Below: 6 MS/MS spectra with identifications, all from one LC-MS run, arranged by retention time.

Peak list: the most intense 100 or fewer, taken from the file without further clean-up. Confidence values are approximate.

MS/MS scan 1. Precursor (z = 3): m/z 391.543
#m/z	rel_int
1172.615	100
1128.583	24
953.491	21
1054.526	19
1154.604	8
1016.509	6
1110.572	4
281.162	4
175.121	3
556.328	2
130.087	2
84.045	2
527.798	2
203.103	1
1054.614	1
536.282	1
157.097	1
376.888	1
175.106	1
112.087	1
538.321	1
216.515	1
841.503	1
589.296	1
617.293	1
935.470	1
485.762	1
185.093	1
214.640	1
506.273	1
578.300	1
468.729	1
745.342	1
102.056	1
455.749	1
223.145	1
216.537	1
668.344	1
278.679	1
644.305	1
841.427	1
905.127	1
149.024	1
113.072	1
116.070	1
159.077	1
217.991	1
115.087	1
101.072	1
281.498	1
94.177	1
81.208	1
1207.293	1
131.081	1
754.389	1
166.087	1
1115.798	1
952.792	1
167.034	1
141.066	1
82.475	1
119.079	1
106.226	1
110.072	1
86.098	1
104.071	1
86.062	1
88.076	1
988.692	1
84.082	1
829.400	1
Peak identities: 175.121 = y(1), 214.640 = y(3)(2+), 556.328 = y(4), 281.162 = y(6)(3+), 485.762 = y(7)(2+), 536.282 = y(8)(2+), 203.103 = b(2), 617.293 = b(5), 745.342 = b(6), 538.321 = y(4)-H2O, 668.344 = y(5)-NH3, 953.491 = y(7)-NH3, 1054.526 = y(8)-NH3, 185.093 = b(2)-H2O, 175.106 = a(2), 589.296 = a(5), 1172.615 = prec, 84.045 = imm(E-H2O), 101.072 = imm(Q), 102.056 = imm(E), 112.087 = imm(R-NH3), 281.498 = y(6)(3+) 13C
Peptide call: TTEREQPRR 99%
Order not shown by the fragments: R4-E5, P7-R8

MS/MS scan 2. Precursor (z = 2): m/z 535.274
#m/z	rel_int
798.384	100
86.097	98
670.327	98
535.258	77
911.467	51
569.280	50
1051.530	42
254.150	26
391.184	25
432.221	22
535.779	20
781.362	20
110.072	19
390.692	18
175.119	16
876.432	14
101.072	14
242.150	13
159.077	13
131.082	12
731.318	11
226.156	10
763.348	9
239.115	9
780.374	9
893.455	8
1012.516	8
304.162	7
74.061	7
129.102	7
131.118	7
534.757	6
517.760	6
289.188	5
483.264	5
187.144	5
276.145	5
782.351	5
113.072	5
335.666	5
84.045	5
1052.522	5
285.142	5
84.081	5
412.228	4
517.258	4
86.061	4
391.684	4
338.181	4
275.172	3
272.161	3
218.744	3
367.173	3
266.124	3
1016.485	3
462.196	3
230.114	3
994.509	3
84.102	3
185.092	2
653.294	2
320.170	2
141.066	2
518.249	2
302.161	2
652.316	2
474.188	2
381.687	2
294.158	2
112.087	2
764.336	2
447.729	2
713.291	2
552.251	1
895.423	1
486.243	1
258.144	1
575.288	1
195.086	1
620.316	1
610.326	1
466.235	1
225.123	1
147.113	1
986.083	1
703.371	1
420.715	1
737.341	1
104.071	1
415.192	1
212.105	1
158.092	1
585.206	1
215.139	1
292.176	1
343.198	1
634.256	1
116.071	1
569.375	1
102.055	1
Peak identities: 175.119 = y(1), 304.162 = y(2), 432.221 = y(3), 569.280 = y(4), 285.142 = y(4)(2+), 670.327 = y(5), 335.666 = y(5)(2+), 798.384 = y(6), 911.467 = y(7), 1012.516 = y(8), 159.077 = b(2), 272.161 = b(3), 895.423 = b(8), 158.092 = y(1)-NH3, 415.192 = y(3)-NH3, 552.251 = y(4)-NH3, 652.316 = y(5)-H2O, 653.294 = y(5)-NH3, 780.374 = y(6)-H2O, 781.362 = y(6)-NH3, 390.692 = y(6)-H2O(2+), 391.184 = y(6)-NH3(2+), 893.455 = y(7)-H2O, 447.729 = y(7)-NH3(2+), 994.509 = y(8)-H2O, 141.066 = b(2)-H2O, 254.150 = b(3)-H2O, 620.316 = b(6)-H2O, 131.082 = a(2), 187.144 = int TI-CO, 212.105 = int QT-H2O, 215.139 = int TI, 230.114 = int QT, 239.115 = int TH, 242.150 = int IQ, 266.124 = int HQ, 343.198 = int TIQ, 367.173 = int QTH, 74.061 = imm(T), 84.045 = imm(E-H2O), 86.097 = imm(L/I), 101.072 = imm(Q), 102.055 = imm(E), 110.072 = imm(H), 112.087 = imm(R-NH3), 391.684 = y(6)-NH3(2+) 13C
Peptide call: GTIQTHQER 99%
Order not shown by the fragments: none

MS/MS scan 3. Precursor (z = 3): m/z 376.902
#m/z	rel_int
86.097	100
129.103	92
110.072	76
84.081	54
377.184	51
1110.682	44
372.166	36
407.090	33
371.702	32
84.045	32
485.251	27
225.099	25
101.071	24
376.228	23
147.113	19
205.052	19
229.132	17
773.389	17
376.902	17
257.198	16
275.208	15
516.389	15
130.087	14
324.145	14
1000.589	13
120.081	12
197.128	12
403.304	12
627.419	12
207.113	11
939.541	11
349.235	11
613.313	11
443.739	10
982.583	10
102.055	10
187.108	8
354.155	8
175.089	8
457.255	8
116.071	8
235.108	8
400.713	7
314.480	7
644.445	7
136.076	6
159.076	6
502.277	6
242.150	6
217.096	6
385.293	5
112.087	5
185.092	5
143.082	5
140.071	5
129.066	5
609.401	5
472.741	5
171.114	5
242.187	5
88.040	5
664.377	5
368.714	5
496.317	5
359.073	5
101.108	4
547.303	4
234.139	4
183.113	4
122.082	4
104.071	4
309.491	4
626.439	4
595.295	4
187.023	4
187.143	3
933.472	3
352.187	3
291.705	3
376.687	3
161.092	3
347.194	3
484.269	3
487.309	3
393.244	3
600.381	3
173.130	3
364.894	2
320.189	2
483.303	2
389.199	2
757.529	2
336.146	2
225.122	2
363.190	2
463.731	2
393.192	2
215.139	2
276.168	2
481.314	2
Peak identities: 147.113 = y(1), 275.208 = y(2), 403.304 = y(3), 516.389 = y(4), 644.445 = y(5), 757.529 = y(6), 496.317 = y(8)(2+), 225.099 = b(2), 372.166 = b(3), 485.251 = b(4), 613.313 = b(5), 982.583 = b(8), 129.103 = y(1)-H2O, 130.087 = y(1)-NH3, 257.198 = y(2)-H2O, 385.293 = y(3)-H2O, 627.419 = y(5)-NH3, 487.309 = y(8)-H2O(2+), 354.155 = b(3)-H2O, 595.295 = b(5)-H2O, 457.255 = a(4), 376.902 = prec(3+), 84.045 = imm(Q-NH3), 84.081 = imm(K-NH3), 86.097 = imm(L/I), 101.071 = imm(Q), 101.108 = imm(K), 110.072 = imm(H), 120.081 = imm(F)
Peptide call: HSFIQIKKK 99%
Order not shown by the fragments: none

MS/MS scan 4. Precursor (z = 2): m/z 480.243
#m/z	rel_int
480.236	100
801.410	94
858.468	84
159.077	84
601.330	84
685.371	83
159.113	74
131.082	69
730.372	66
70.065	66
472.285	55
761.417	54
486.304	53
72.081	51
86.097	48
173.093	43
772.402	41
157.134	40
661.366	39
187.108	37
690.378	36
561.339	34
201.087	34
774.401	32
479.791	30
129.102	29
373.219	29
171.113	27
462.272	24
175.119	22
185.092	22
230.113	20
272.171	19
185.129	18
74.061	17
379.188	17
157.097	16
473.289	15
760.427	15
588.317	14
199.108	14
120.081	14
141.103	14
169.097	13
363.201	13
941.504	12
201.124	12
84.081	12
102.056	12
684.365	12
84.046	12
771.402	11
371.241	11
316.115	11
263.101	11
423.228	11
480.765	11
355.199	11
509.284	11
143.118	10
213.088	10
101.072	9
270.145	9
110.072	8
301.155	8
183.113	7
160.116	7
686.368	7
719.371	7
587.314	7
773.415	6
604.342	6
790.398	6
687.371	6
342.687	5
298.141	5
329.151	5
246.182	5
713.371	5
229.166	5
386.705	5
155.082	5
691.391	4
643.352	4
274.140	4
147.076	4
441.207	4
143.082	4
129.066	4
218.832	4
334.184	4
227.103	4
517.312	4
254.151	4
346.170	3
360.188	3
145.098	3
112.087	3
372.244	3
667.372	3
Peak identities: 175.119 = y(1), 272.171 = y(2), 373.219 = y(3), 486.304 = y(4), 601.330 = y(5), 730.372 = y(6), 801.410 = y(7), 159.077 = b(2), 230.113 = b(3), 131.082 = a(2), 316.115 = int AED, 70.065 = imm(P), 74.061 = imm(T), 84.046 = imm(E-H2O), 86.097 = imm(L/I), 102.056 = imm(E), 112.087 = imm(R-NH3)
Peptide call: SAAEDITPR 99%
Order not shown by the fragments: S1-A2

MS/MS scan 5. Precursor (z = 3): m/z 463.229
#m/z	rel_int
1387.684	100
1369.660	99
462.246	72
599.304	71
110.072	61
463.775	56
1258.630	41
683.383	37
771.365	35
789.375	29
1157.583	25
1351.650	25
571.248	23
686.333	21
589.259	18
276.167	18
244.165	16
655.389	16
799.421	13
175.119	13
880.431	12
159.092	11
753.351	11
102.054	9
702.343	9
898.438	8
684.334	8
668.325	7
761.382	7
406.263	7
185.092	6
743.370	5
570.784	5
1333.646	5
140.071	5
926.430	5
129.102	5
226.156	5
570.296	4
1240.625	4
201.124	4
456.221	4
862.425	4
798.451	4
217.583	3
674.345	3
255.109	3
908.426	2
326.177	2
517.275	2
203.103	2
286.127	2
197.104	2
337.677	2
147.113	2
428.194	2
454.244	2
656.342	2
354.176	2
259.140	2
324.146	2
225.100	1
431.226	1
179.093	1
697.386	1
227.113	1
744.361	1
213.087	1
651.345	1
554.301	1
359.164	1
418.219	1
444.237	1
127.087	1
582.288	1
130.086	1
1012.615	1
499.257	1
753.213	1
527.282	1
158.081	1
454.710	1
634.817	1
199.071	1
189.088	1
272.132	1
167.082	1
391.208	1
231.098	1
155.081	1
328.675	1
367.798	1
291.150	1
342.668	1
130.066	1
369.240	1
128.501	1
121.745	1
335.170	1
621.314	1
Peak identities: 175.119 = y(1), 276.167 = y(2), 599.304 = y(4), 686.333 = y(5), 799.421 = y(6), 1157.583 = y(9), 1258.630 = y(10), 231.098 = b(2), 589.259 = b(5), 702.343 = b(6), 789.375 = b(7), 926.430 = b(8), 259.140 = y(2)-NH3, 444.237 = y(3)-H2O, 291.150 = y(4)-H2O(2+), 668.325 = y(5)-H2O, 391.208 = y(6)-H2O(2+), 570.296 = y(9)-H2O(2+), 570.784 = y(9)-NH3(2+), 1240.625 = y(10)-H2O, 213.087 = b(2)-H2O, 456.221 = b(4)-H2O, 571.248 = b(5)-H2O, 286.127 = b(5)-H2O(2+), 684.334 = b(6)-H2O, 342.668 = b(6)-H2O(2+), 771.365 = b(7)-H2O, 908.426 = b(8)-H2O, 102.054 = a(1), 203.103 = a(2), 674.345 = a(6), 761.382 = a(7), 898.438 = a(8), 189.088 = int TS, 197.104 = int SH-CO, 201.124 = int LS, 225.100 = int SH, 324.146 = int HW, 110.072 = imm(H), 159.092 = imm(W)
Peptide call: ETSRDLSHWTR 99%
Order not shown by the fragments: S3-D5

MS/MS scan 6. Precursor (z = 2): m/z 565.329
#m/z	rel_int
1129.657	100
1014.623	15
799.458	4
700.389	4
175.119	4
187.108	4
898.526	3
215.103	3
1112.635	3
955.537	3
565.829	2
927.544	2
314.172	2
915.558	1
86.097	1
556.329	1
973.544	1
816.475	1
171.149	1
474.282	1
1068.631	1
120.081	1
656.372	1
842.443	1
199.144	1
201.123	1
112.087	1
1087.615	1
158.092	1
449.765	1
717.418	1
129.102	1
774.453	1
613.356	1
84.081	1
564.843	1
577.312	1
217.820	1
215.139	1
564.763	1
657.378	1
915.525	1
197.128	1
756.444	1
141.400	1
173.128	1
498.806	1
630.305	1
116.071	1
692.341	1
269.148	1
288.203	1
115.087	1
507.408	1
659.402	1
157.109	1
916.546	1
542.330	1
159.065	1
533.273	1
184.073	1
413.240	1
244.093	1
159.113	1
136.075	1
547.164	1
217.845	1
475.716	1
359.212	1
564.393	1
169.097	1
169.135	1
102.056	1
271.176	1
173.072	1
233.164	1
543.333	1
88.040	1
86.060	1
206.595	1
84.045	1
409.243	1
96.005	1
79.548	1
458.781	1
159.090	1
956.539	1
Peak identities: 175.119 = y(1), 288.203 = y(2), 474.282 = y(3), 717.418 = y(5), 359.212 = y(5)(2+), 915.558 = y(7), 1014.623 = y(8), 215.103 = b(2), 314.172 = b(3), 413.240 = b(4), 656.372 = b(6), 955.537 = b(8), 157.109 = y(1)-H2O, 158.092 = y(1)-NH3, 271.176 = y(2)-NH3, 613.356 = y(4)-NH3, 700.389 = y(5)-NH3, 799.458 = y(6)-NH3, 898.526 = y(7)-NH3, 449.765 = y(7)-NH3(2+), 498.806 = y(8)-H2O(2+), 88.040 = a(1), 187.108 = a(2), 927.544 = a(8), 86.097 = imm(L/I), 112.087 = imm(R-NH3), 159.090 = imm(W), 657.378 = b(6) 13C, 956.539 = b(8) 13C
Peptide call: DVVVSRWLR 99%
Order not shown by the fragments: S5-R6

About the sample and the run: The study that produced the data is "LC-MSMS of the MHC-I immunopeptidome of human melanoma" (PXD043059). Source species: Homo sapiens. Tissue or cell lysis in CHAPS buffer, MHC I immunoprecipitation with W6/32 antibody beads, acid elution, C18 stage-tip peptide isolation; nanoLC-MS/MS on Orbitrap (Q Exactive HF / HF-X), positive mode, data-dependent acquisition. Conditions of this sample: extract: MHC class I immunoprecipitated peptides. Protease: none.